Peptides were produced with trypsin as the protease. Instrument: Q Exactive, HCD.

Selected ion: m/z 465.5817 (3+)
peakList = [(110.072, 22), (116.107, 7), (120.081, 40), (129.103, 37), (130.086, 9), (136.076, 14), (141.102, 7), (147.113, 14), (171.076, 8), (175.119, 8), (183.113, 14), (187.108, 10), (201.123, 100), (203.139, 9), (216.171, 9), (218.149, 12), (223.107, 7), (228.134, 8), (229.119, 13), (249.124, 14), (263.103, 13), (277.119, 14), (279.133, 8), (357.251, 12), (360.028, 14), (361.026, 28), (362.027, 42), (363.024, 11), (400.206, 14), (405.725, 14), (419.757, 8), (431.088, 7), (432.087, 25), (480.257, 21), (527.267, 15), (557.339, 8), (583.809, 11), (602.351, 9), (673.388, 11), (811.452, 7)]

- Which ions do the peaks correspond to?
  201.12 is a2 | 129.10 is y1-H2O | 110.07 is Imm-H | 527.27 is y10²⁺ | 405.73 is y8²⁺ | 147.11 is y1 | 229.12 is b2 | 218.15 is y2 | 583.81 is y11²⁺ | 673.39 is y7 | 130.09 is y1-NH3 | 602.35 is y6

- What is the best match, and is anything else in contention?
  DLLNEHAAELAAK
Assignment confidence: 0.99

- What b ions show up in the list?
  b2.